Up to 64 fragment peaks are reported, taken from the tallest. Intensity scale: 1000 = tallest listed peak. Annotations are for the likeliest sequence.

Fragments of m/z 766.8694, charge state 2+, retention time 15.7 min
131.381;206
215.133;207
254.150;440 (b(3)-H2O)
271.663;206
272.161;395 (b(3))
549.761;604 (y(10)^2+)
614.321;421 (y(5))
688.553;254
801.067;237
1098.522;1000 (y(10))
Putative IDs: {"GITYPNDGTPENVR": "weak, 60%", "other": "weak, 40%"}
Measured neutral mass: 1531.724 Da

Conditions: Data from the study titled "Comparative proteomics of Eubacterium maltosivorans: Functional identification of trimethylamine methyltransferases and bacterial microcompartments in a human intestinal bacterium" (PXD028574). Origin (species): Eubacterium maltosivorans. The sample: material: cells; medium: basal medium with 2.5 g/L peptone and 2.5 g/L yeast extract; treatment: carnitine; dose: 20 mM; time: late exponential phase. Proteins were digested with trypsin. The peptide ions were fragmented by HCD; the mass spectrometer was Orbitrap Exploris 480.